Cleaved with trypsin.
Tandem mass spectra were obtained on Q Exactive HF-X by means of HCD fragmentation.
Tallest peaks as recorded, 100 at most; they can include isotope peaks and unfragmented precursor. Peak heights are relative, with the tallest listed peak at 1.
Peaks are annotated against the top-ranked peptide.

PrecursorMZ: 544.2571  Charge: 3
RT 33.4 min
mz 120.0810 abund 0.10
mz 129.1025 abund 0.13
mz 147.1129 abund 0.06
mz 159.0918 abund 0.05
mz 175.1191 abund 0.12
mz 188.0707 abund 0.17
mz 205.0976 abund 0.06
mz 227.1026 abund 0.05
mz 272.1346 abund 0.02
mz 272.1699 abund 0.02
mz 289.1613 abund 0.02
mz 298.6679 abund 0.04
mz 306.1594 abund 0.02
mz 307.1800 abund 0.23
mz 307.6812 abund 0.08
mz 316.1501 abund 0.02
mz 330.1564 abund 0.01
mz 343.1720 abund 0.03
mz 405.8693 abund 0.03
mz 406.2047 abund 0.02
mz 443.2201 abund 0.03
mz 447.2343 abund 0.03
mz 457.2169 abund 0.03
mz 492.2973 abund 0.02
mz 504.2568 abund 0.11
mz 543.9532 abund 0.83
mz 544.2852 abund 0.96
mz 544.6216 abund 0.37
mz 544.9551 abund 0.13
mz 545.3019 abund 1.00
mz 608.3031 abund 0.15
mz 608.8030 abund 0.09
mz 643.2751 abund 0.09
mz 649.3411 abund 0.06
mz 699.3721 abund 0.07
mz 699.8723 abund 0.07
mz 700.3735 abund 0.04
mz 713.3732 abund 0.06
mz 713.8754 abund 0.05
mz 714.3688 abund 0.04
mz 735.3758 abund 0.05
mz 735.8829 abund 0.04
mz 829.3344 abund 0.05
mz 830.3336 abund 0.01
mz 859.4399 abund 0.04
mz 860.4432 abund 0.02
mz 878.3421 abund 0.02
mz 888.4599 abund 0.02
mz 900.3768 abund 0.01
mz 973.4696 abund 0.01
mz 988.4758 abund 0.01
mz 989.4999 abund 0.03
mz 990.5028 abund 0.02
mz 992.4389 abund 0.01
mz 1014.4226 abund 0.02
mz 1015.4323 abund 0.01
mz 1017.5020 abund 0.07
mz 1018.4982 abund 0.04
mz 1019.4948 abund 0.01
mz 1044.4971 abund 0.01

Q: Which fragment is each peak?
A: y1 (147.11), y4 (447.23), y5 (504.26), y9 (859.44), y10 (988.48), b3 (343.17), b4 (457.22), b6 (643.28), b8 (829.33), b9 (900.38), b10 (1014.42), y1-H2O (129.10), immonium W (159.09), b8 M+1 (830.33), y9 M+1 (860.44), b10 M+1 (1015.43)

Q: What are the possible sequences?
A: RADNGEEGANLGGGWK, 0.99

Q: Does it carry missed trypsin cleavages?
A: n = 1; after R1.

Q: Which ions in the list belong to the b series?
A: b3, b4, b6, b8, b9 and b10.

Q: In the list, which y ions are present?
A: y1, y4, y5, y9 and y10.

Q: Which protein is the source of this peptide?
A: F-box/LRR-repeat protein 19 (Fbxl19, Q6PB97), residues 146 to 161.